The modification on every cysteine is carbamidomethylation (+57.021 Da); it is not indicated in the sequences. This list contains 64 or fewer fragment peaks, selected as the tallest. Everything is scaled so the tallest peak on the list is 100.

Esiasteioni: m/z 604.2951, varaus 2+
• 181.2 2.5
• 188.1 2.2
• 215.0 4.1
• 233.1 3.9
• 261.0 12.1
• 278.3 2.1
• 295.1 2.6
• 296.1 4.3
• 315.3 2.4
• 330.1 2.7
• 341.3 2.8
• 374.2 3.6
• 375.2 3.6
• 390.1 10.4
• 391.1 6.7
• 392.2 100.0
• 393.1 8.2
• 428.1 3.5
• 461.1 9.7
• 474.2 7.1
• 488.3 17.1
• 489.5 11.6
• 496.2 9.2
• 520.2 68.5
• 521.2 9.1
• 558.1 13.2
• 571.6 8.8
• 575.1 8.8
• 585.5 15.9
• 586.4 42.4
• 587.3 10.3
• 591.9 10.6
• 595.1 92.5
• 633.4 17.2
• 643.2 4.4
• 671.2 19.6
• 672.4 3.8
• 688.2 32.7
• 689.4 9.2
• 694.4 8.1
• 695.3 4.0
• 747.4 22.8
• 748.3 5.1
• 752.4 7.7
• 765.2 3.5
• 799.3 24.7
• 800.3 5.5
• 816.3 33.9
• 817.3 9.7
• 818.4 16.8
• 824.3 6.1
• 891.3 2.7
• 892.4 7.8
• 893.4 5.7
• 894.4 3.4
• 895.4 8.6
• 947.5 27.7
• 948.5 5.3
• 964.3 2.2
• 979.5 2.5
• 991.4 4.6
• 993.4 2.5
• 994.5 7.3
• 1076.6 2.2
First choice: MEEANIQPNR[Label:13C(6)]
Confidence: 0.99
Other candidates: n/a
Mods: a heavy SILAC label on R10
Calculated monoisotopic mass: 1206.5758 Da
Mass error: -0.2 ppm
Explained intensity: 71%
Backbone bonds with an ion: 9 of 9
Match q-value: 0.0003
Observed mass: 1206.576 Da
Order taken from the database: none
Interpreted peaks: {"y1": 181.2, "a2": 233.1, "b2": 261.0, "y2": 295.1, "y3-17": 375.2, "b3": 390.1, "y3": 392.2, "y3 13C": 393.1, "b4": 461.1, "y8^2": 474.2, "y4": 520.2, "y4 13C": 521.2, "b5-17": 558.1, "b5": 575.1, "precursor-18^2": 595.1, "y5": 633.4, "b6-17": 671.2, "b6-17 13C": 672.4, "b6": 688.2, "y6": 747.4, "y6 13C": 748.3, "b7-17": 799.3, "b7-17 13C": 800.3, "b7": 816.3, "b7 13C": 817.3, "y7": 818.4, "b8-18": 895.4, "y8": 947.5, "y8 13C": 948.5, "y9": 1076.6}

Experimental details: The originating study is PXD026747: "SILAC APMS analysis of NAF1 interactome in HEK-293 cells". organism=Homo sapiens. Sample details: strain: Flp-In T-REx 293; material: cells; time: 3 h induction. Proteins were subjected to digestion with trypsin. Instrument used: LTQ Orbitrap Elite. Expect fragment mass errors of up to 0.5 m/z.